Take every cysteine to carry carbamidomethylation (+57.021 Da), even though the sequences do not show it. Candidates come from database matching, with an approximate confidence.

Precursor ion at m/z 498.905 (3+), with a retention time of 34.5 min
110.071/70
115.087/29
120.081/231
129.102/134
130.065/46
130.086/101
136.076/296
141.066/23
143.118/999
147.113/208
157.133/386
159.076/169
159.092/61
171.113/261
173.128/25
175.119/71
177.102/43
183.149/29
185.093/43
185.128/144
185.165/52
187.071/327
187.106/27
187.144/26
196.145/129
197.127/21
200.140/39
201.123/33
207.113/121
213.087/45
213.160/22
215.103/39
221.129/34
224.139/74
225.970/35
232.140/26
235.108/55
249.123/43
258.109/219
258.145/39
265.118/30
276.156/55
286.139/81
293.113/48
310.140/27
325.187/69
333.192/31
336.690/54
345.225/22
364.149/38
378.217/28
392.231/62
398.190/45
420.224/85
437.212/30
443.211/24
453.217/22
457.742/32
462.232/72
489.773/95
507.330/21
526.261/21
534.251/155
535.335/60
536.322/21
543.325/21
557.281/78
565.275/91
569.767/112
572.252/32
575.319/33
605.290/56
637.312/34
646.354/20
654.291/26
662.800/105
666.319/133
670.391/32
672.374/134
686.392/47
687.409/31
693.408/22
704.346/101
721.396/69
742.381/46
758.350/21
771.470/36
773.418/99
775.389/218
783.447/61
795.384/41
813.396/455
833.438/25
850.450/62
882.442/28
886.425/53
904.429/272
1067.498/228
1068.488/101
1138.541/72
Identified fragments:
110.071 → Imm-H
120.081 → Imm-F
129.102 → y1-H2O+
130.086 → y1-NH3+
136.076 → Imm-Y
143.118 → a2+
147.113 → y1+
159.076 → DA-CO internal
159.092 → Imm-W
171.113 → b2+
187.071 → DA internal
187.106 → VD-CO internal
207.113 → AY-CO internal
215.103 → VD internal
235.108 → AY internal
258.109 → DAA internal
258.145 → a3+
265.118 → YE-CO internal
286.139 → b3+
293.113 → YE internal
333.192 → y2+
364.149 → AYE internal
420.224 → y3+
534.251 → y8++
557.281 → y4+
569.767 → y9++
605.290 → y10++
654.291 → y11-NH3++
662.800 → y11++
704.346 → y5+
775.389 → y6+
886.425 → y7-H2O+
904.429 → y7+
1067.498 → y8+
1138.541 → y9+
Putative peptide: AVDAAYEAFHSWK
How sure: 0.99
PTMs: none
Formula: C70H95N17O20
Calculated mass: 1493.6939 Da
Matched intensity: 57%
Bonds covered: 11 of 12
Measured neutral mass: 1493.693 Da

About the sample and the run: The sample was obtained from Scophthalmus maximus. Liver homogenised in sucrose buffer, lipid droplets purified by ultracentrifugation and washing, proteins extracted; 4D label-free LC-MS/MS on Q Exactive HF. Conditions of this sample: material: liver lipid droplets; time: 48 hours post-injection; treatment: PBS injection (control). The enzyme used for digestion was trypsin. The spectra come from Q Exactive HF, and fragmentation was by HCD.